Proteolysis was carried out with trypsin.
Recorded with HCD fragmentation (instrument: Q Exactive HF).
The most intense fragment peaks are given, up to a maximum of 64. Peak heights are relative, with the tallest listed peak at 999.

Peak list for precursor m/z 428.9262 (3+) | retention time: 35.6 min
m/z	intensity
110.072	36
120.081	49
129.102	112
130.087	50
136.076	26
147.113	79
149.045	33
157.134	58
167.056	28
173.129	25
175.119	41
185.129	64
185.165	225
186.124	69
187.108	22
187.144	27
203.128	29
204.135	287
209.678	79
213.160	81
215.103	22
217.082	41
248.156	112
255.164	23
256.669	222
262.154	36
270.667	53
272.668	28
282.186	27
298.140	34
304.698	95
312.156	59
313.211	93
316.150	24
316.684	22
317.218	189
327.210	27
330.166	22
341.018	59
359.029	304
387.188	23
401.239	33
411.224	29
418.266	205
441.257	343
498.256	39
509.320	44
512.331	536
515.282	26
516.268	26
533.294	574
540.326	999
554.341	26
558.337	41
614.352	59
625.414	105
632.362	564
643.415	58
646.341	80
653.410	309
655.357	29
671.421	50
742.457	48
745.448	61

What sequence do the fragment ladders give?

At charge 3+, a precursor m/z of 428.9262 gives a neutral mass of 1283.757 Da.

Series: y; read from: C-terminus; start: water plus a proton (19.018):
y1 147.113: +128.095 = K
y2 204.135: +57.022 = G
y3 317.218: +113.083 = L/I
y4 418.266: +101.048 = T
y5 533.294: +115.028 = possibly D
y6 632.362: +99.068 = V
y7 745.448: +113.086 = L/I
Last y -> MH+ (whole peptide): 539.32 = an unresolved gap

Beginning at a proton (1.007), read the b ions from the N-terminus:
b(n) 441.257: +440.250 = an unresolved gap
b(n) 540.326: +99.069 = V
b(n) 653.410: +113.084 = L/I

These singly charged ions give only part of the sequence: (440.250 Da)VLV(115.028 Da)TLGK. I and L are not distinguished.

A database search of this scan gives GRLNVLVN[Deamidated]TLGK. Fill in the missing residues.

440.250 Da is GRLN, whose residues add up to 440.250.
115.028 Da is N[Deamidated], whose residues add up to 115.027.
Peptide mass: 1283.756 Da (calculated).

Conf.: confident, 99%
Fragment ions: y1 (147.11), y2 (204.14), y3 (317.22), y4 (418.27), y5 (533.29), y6 (632.36), y6++ (316.68), y7 (745.45), b4 (441.26), b5 (540.33), b5++ (270.67), b6 (653.41), y1-H2O (129.10), y1-NH3 (130.09), y2-H2O (186.12), y2-NH3 (187.11), y4-NH3 (401.24), y5-H2O (515.28), y5-NH3 (516.27), y6-H2O (614.35), b5-NH3++ (262.15), a5 (512.33), a6 (625.41), VL-CO internal (185.17), VL internal (213.16), VN[Deamidated] internal (215.10), N[Deamidated]T internal (217.08), VN[Deamidated]T-H2O internal (298.14), N[Deamidated]TL-H2O internal (312.16), VN[Deamidated]T internal (316.15), N[Deamidated]TL internal (330.17), N[Deamidated]TLG internal (387.19)